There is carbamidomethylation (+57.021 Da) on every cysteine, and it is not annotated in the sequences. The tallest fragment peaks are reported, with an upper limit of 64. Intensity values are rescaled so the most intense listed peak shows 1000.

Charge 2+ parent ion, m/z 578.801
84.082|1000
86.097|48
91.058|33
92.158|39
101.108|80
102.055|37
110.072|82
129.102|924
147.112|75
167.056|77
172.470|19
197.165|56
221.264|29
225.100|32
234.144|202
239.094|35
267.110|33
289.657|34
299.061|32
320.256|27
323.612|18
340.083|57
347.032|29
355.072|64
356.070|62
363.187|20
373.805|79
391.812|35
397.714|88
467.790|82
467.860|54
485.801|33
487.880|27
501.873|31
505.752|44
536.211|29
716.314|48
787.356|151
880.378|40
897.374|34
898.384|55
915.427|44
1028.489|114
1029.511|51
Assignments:
y1 +K	147.112
y2 +S	234.144
y3 +E	363.187
y6 +SHE	716.314
y7 +A	787.356
y8 +Q	915.427
y9 +L	1028.489
b7^2	397.714
b9^2 +ES	505.752
y1-H2O	129.102
y8-NH3	898.384
a1	101.108
K-NH3 immonium	84.082
L/I immonium	86.097
E immonium	102.055
H immonium	110.072
Possible sequences:
1. KLQASHEESK - 99%
Monoisotopic mass: 1155.5884 Da
Residues whose order the peaks leave open: S5-E7

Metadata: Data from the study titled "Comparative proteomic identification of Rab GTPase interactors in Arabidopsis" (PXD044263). The biological source of the sample is Arabidopsis thaliana. Recorded for this sample: strain: Col-0; material: roots; treatment: naphthyl acetic acid; dose: 5 µM; time: 3 days after treatment (17 days growth); medium: 0.3x Murashige and Skoog, 1% sucrose, liquid; extract: anti-GFP co-immunoprecipitation of crosslinked microsomes. The digesting enzyme was trypsin. Data acquired on Q Exactive.